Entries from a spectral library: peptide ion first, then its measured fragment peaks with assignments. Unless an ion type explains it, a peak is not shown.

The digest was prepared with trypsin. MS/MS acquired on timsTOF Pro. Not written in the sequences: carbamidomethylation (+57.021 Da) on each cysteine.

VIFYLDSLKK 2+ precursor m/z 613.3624
229.1166, 5 = int LD;
283.1418, 8 = int FY-CO;
311.1365, 3 = int FY;
388.2910, 6 = y3;
424.2189, 5 = int IFY;
475.3227, 16 = y4;
479.2116, 4 = int YLDS;
539.2500, 7 = int FYLD;
572.3345, 4 = y5-H2O;
590.3479, 28 = y5;
685.4185, 4 = y6-H2O;
703.4318, 62 = y6;
848.4902, 3 = y7-H2O;
866.4952, 57 = y7;
995.5475, 6 = y8-H2O;
1013.5618, 100 = y8;
1126.6473, 8 = y9
Conf.: 99%

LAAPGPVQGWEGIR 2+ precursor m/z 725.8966
345.2220, 1 = y3;
351.2018, 1 = int PGPV;
474.2656, 1 = y4;
479.2589, 2 = int PGPVQ;
589.3023, 1 = y11-H2O 2+;
660.3430, 2 = y5;
717.3640, 11 = y6;
828.4027, 2 = y7-NH3;
845.4227, 10 = y7;
944.4937, 2 = y8;
1041.5446, 14 = y9;
1098.5645, 12 = y10;
1177.5959, 3 = y11-H2O;
1195.6200, 100 = y11;
1266.6548, 26 = y12;
1450.7755, 2 = precursor
Conf.: 99%

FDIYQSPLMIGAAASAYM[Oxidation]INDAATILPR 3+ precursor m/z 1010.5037
272.1689, 33 = y2;
385.2528, 100 = y3;
498.3354, 10 = y4;
539.2443, 9 = b4;
599.3848, 35 = y5;
667.3047, 52 = b5;
670.4233, 34 = y6;
754.3400, 44 = b6;
970.5310, 41 = y9;
1083.6085, 38 = y10;
1095.5085, 31 = b9;
1129.5829, 8 = y22-H2O 2+;
1208.5908, 26 = b10;
1230.6442, 21 = y11;
1265.6177, 27 = b11;
1336.6520, 46 = b12;
1393.7092, 24 = y12;
1407.6980, 18 = b13;
1799.8586, 20 = b17;
1821.9128, 15 = y18;
1934.9890, 22 = y19;
2276.1707, 34 = y22;
2299.2039, 14 = y23-CH4SO;
2363.1917, 26 = y23;
2491.2415, 20 = y24;
2627.2480, 16 = b25-H2O
Conf.: 99%